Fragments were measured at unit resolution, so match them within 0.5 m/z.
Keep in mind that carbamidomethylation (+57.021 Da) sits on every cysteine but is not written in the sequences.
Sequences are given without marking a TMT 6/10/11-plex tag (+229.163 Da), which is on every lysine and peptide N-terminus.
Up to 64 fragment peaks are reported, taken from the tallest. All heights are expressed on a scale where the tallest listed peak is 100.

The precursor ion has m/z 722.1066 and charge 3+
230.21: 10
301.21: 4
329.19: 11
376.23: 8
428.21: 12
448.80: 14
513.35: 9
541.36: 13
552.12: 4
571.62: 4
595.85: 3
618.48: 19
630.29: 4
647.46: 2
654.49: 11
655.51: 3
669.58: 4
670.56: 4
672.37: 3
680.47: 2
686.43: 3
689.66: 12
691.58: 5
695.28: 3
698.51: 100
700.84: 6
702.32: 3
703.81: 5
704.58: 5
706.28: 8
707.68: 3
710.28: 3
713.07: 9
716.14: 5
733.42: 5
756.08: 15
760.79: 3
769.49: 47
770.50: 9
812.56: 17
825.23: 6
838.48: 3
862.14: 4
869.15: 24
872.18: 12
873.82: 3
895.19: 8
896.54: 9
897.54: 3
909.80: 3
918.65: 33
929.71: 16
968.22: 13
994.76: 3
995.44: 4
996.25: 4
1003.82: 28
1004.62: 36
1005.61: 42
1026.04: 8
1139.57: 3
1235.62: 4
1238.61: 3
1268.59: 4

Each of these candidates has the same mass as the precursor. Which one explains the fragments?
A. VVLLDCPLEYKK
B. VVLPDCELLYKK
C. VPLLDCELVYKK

VVLLDCPLEYKK, listed as A. Matched ions (b and y): 22 for A, 13 for B and 9 for C.

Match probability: 0.99
Identified fragments:
a1: 301.21
b1: 329.19
y1: 376.23
b2: 428.21
y3 2+: 448.80
a3 or y4 2+: 513.35
b3: 541.36
y6 2+: 618.48
b4: 654.49
b4 isotope: 655.51
y7 2+: 698.51
y2: 733.42
y8 2+: 756.08
b5: 769.49
b5 isotope: 770.50
y9 2+: 812.56
y10 2+: 869.15
b11 2+: 895.19
y3: 896.54
y3 isotope: 897.54
y11 2+: 918.65
b8: 1139.57
y6: 1235.62
b9: 1268.59